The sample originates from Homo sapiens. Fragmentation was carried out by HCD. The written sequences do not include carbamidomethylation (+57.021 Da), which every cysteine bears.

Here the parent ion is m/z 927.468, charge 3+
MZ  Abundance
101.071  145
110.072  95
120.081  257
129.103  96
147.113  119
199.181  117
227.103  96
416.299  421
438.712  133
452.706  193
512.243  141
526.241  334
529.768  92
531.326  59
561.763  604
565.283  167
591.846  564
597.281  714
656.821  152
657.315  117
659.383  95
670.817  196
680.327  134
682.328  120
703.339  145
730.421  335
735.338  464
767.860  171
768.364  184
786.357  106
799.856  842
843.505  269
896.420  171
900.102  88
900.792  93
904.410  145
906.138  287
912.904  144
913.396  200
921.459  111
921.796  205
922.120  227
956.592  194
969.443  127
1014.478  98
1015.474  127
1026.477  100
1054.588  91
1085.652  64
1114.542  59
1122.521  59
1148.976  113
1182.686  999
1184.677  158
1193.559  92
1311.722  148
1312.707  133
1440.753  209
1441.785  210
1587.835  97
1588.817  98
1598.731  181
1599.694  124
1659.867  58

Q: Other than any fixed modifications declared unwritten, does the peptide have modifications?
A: Yes, modified as follows: oxidation on M3.

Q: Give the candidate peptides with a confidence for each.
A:
1. SYM(ox)VRGGHFAAFEEPELLAQDIRK	firm

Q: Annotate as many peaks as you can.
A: 147.113 y1 | 416.299 y3 | 531.326 y4 | 659.383 y5 | 730.421 y6 | 843.505 y7 | 956.592 y8 | 1182.686 y10 | 591.846 y10++ | 1311.722 y11 | 1440.753 y12 | 1587.835 y13 | 904.410 b8 | 452.706 b8++ | 526.241 b9++ | 1122.521 b10 | 561.763 b10++ | 1193.559 b11 | 597.281 b11++ | 670.817 b12++ | 735.338 b13++ | 1598.731 b14 | 799.856 b14++ | 912.904 b16++ | 969.443 b17++ | 129.103 y1-H2O | 906.138 precursor-CH4SO+++ | 921.459 precursor-H2O+++ | 921.796 precursor-NH3+++ | 227.103 EP internal | 101.071 Imm-Q | 110.072 Imm-H | 120.081 Imm-F

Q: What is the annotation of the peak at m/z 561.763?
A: m/z 561.763 represents b10++, namely the first 10 residues (SYMVRGGHFA), charge 2+.

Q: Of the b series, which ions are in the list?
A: b8, b9, b10, b11, b12, b13, b14, b16 and b17.

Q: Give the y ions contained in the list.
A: y1, y3, y4, y5, y6, y7, y8, y10, y11, y12 and y13.

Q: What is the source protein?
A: Epoxide hydrolase 1 (EPHX1, P07099), residues 424 to 447.